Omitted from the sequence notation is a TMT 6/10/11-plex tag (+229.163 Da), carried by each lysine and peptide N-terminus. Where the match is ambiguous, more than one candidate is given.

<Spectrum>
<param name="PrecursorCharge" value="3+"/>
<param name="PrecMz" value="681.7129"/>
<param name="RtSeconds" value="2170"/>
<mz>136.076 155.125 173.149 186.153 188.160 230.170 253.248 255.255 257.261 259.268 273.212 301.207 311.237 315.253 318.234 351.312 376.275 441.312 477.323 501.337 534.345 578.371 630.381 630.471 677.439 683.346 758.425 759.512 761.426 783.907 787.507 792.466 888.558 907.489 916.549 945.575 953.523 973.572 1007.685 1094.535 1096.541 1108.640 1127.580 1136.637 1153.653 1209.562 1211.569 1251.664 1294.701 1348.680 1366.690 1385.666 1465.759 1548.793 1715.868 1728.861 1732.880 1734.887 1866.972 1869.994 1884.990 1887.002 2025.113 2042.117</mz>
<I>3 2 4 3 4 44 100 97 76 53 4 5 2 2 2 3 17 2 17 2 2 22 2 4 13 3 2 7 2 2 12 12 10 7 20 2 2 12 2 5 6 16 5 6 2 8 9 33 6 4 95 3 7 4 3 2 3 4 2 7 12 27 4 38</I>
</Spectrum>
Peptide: AKEEGYDDVTTK - very strong
Mods: only the fixed ones; Calculated mass: 2042.1140 Da; Mass error: +1.4 ppm; Share of listed intensity explained: 43%; Bond coverage: 11 of 11; Protein match: Lipocalin/cytosolic fatty-acid binding domain-containing protein (KIW84_040232, A0A9D4X6Z1); Protein positions: 147-158; Taxon: Pisum sativum; Observed mass: 2042.117 Da
Assigned peaks: y1 = 376.275 | y2 = 477.323 | y3 = 578.371 | y4 = 677.439 | y5 = 792.466 | y6 = 907.489 | y8 = 1127.580 | y10 = 1385.666 | b1 = 301.207 | b3 = 787.507 | b4 = 916.549 | b5 = 973.572 | b6 = 1136.637 | b7 = 1251.664 | b8 = 1366.690 | b9 = 1465.759 | b10²⁺ = 783.907 | b8-H2O = 1348.680 | b10-H2O = 1548.793 | a1 = 273.212 | a2 = 630.471 | a3 = 759.512 | a4 = 888.558 | a5 = 945.575 | a6 = 1108.640 | immonium Y = 136.076 | tag ion = 230.170

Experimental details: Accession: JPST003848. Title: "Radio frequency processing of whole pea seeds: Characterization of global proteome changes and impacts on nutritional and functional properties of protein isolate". The sample material stems from Lathyrus oleraceus subsp. oleraceus. Proteolytic enzyme: trypsin. Instrument: Q Exactive.